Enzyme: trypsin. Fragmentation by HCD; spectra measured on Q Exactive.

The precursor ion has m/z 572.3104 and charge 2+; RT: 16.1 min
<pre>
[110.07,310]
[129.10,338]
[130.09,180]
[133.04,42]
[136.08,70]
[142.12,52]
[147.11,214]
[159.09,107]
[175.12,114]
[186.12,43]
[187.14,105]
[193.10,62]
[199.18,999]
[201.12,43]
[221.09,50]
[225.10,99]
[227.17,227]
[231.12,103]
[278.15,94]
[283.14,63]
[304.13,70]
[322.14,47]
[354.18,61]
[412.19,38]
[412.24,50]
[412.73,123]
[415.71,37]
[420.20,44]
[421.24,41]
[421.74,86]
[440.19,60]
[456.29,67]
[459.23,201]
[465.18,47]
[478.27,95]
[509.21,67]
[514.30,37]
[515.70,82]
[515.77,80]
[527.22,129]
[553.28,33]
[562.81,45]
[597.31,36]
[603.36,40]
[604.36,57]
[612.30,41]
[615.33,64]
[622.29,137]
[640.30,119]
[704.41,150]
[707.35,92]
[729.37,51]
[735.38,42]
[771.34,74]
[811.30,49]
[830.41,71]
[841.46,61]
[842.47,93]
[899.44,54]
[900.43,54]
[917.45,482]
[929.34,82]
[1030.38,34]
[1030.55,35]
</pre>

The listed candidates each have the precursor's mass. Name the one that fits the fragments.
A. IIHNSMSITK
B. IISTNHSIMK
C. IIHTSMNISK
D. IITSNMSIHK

B - IISTNHSIMK. b and y ions matched: 6 for A, 11 for B, 6 for C and 8 for D.

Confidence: very high
Fragment annotation: 110.07 imm(H) | 129.10 y1-H2O | 130.09 y1-NH3 | 147.11 y1 | 199.18 a2 | 201.12 internal IS | 225.10 internal HS | 227.17 b2 | 278.15 y2 | 415.71 y7^2 | 440.19 internal STNH | 459.23 y8^2 | 478.27 y4 | 515.77 y9^2 | 597.31 y5-H2O | 615.33 y5 | 729.37 y6 | 735.38 b7-H2O | 830.41 y7 | 899.44 y8-H2O | 900.43 y8-NH3 | 917.45 y8